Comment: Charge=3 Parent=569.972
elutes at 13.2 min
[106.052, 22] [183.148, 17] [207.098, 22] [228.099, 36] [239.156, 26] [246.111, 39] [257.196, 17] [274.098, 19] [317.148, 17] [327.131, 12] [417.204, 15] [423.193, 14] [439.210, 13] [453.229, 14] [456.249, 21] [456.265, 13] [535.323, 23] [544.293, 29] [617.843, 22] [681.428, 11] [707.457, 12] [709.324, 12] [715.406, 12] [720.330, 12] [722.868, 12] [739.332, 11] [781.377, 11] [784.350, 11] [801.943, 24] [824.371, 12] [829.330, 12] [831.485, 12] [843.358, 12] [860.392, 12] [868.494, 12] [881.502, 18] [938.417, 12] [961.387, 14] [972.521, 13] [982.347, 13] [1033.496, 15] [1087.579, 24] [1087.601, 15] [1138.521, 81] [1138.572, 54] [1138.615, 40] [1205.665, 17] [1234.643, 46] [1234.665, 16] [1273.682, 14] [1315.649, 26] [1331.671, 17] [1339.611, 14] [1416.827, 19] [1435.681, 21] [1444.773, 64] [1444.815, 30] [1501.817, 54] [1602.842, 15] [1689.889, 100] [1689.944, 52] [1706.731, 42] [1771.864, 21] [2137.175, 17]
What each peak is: {"y1": 106.052, "y2": 207.098, "b9": 972.521, "b10": 1087.579, "b10 2+": 544.293, "b11": 1234.643, "b11 2+": 617.843, "b12": 1331.671, "b13": 1444.773, "b13 2+": 722.868, "b14": 1501.817, "b15": 1602.842, "b15 2+": 801.943, "y3-H2O": 246.111, "y5-H2O": 456.249, "y15-H2O 2+": 781.377, "b8-NH3": 868.494}
ID: KLKTQTNASDFPIGTS
Chance of being right: 0.90
Formula: C74H122N20O26; Intensity explained: 30%; Cleavages seen: 7 of 15; Protein's organism: Homo sapiens; Observed mass: 1706.894 Da; Order not fixed by the main ion series: K1-S9

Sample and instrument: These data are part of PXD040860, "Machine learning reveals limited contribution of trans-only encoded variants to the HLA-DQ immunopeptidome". Sampled organism(s): Homo sapiens. Sample conditions: run type: fraction series; strain: IHW09063; material: HLA-homozygous B lymphoblastoid cells; medium: RPMI with 15% fetal bovine serum and sodium pyruvate; extract: HLA-DQ-bound peptides (SPVL3 antibody affinity eluate); fraction: RP-HPLC fraction 18. Enzyme field: none; sample not digested. The instrument in this experiment was TripleTOF 5600.